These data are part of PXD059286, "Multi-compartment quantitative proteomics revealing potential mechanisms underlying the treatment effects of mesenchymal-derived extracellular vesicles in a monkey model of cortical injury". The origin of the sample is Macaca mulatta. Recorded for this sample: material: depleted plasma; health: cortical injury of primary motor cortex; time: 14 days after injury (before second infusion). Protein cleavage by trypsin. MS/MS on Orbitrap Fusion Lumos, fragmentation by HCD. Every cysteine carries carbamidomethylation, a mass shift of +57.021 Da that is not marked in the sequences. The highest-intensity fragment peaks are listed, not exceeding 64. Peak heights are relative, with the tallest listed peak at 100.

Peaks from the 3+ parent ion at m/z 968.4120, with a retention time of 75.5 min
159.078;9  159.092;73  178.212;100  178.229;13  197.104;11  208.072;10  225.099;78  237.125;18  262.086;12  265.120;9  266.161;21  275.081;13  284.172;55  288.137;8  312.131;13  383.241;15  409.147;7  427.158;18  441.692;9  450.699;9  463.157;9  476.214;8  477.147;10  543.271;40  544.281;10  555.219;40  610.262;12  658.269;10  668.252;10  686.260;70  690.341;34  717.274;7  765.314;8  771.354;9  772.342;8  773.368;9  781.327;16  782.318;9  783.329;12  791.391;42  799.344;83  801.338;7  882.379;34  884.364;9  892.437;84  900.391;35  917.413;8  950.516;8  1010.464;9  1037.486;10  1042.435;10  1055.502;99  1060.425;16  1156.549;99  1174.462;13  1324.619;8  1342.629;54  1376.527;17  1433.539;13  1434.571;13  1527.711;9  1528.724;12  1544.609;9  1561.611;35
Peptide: SHSDQMLTCNSDGQWTYTTFCVHK 0.99
Formula: C122H179N35O42S3
Calculated monoisotopic mass: 2902.2109 Da
Precursor error: +1.1 ppm
Explained intensity: 80%
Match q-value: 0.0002
Measured neutral mass: 2902.214 Da
Peak annotations: 1156.55: y(9) | 1055.50: y(8) | 892.44: y(7) | 799.34: b(7) | 225.10: b(2) | 159.09: imm W | 686.26: b(6) | 284.17: y(2) | 1342.63: y(10) | 791.39: y(6) | 555.22: b(5) | 543.27: y(4) | 1561.61: b(14) | 900.39: b(8) | 690.34: y(5) | 882.38: b(8)-H2O | 266.16: y(2)-H2O | 237.13: TY-CO internal | 427.16: b(4) | 1376.53: b(12) | 1060.43: b(9) | 781.33: b(7)-H2O | 383.24: y(3) | 312.13: b(3) | 1433.54: b(13) | 275.08: CN internal | 1174.46: b(10) | 262.09: TC internal | 1528.72: y(12) isotope | 197.10: a(2) | 1037.49: y(8)-H2O | 668.25: b(6)-H2O | 782.32: b(7)-NH3 | 450.70: b(8)^2+ | 265.12: TY internal | 441.69: b(8)-H2O^2+ | 1527.71: y(12) | 1324.62: y(10)-H2O | 288.14: WT internal | 409.15: b(4)-H2O | 717.27: b(13)^2+